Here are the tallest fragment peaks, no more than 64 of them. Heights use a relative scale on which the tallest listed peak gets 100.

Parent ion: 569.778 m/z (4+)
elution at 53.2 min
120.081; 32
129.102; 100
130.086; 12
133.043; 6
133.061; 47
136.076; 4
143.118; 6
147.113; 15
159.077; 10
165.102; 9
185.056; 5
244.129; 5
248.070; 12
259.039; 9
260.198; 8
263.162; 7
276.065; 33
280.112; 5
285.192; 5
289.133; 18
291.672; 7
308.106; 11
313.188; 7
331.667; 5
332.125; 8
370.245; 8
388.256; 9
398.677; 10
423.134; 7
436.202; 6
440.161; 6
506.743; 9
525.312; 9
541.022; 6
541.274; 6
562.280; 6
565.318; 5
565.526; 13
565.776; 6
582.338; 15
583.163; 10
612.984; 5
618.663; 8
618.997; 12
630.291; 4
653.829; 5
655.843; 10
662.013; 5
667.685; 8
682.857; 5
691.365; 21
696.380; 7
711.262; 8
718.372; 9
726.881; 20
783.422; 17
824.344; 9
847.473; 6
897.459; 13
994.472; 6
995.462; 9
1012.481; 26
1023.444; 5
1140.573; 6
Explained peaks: 147.11 [y1 +K]; 260.20 [y2 +L]; 388.26 [y3 +Q]; 525.31 [y4 +H]; 263.16 [y4++]; 582.34 [y5 +G]; 291.67 [y5++]; 696.38 [y6 +N]; 897.46 [y8 +NS]; 1012.48 [y9 +N[Deamidated]]; 506.74 [y9++]; 1140.57 [y10 +K]; 655.84 [y12++ +GI]; 691.37 [y13++ +A]; 726.88 [y14++ +A]; 847.47 [y16++ +KI]; 565.32 [y16+++]; 618.66 [y17+++ +C[Carbamidomethyl]]; 667.69 [y18+++ +F]; 541.02 [y19++++ +C[Carbamidomethyl]]; 276.07 [b2 +DC[Carbamidomethyl]]; 423.13 [b3 +F]; 583.16 [b4 +C[Carbamidomethyl]]; 711.26 [b5 +K]; 824.34 [b6 +I]; 1023.44 [b9 +AAG]; 630.29 [b17+++]; 129.10 [y1-H2O]; 130.09 [y1-NH3]; 370.25 [y3-H2O]; 994.47 [y9-H2O]; 995.46 [y9-NH3]; 562.28 [y10-NH3++]; 682.86 [y13-NH3++]; 718.37 [y14-NH3++]; 248.07 [a2]; 565.53 [parent-NH3++++]; 244.13 [internal-KN[Deamidated]]; 280.11 [internal-C[Carbamidomethyl]F-CO]; 289.13 [internal-C[Carbamidomethyl]K]; 308.11 [internal-C[Carbamidomethyl]F]; 313.19 [internal-IAAG]; 436.20 [internal-FC[Carbamidomethyl]K]; 120.08 [imm F]; 133.04 [imm C(cam)]; 541.27 [y19++++ isotope]; 565.78 [parent-NH3++++ isotope]; 619.00 [y17+++ isotope]
Suggested sequence: DC[Carbamidomethyl]FC[Carbamidomethyl]KIAAGIKN[Deamidated]NSNGHQLK (confidence 0.75); DC[Carbamidomethyl]FC[Carbamidomethyl]KIAAGIKNNSN[Deamidated]GHQLK (confidence 0.15); DC[Carbamidomethyl]FC[Carbamidomethyl]KIAAGIKNN[Deamidated]SNGHQLK (confidence 0.10)
The doubt is over which residue is modified.
Observed mass: 2275.083 Da

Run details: The proteins had been digested by Asp-N. Tandem mass spectra were obtained on Orbitrap Exploris 480 by means of HCD fragmentation.